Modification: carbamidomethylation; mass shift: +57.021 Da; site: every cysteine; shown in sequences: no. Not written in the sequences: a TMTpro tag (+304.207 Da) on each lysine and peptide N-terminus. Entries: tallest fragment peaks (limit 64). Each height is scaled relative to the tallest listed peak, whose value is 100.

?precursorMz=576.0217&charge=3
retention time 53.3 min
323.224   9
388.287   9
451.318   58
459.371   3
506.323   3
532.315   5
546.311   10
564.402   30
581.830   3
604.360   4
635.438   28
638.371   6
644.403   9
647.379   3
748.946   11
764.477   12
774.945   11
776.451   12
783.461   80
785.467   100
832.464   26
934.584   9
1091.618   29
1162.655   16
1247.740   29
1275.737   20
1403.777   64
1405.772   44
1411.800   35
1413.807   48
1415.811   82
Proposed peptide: SRLMGLEALK - 0.99
Modifications: only the fixed ones | Chemical formula: C64[13C]14H138N16[15N]4O20S | Theoretical neutral mass: 1725.0468 Da | Error: -2.0 ppm | Intensity explained: 35% | Cleavages seen: 5 of 9 | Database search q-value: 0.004 | From protein: T-complex protein 1 subunit epsilon (CCT5, P48643) | Residues: 26-35 | Observed mass: 1725.043 Da | Residues whose order the peaks leave open: S1-M4, G5-L6
Matched peaks:
y1+ 451.318
b7++ 546.311
y2+ 564.402
b8++ 581.830
y3+ 635.438
b9++ 638.371
b3-NH3+ 644.403
y4+ 764.477
b5-NH3+ 832.464
y6+ 934.584
b7+ 1091.618
b8+ 1162.655
a9+ 1247.740
b9+ 1275.737

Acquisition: This one is from Homo sapiens. Sample conditions: run type: fraction series; extract: whole proteome (no phospho-enrichment); tmt channels: vehicle (DMSO) or ALK inhibitor (AL1), monoculture or coculture with fibroblasts, 4 replicates each; fraction: 01. Digest: trypsin. The instrument used was Q Exactive.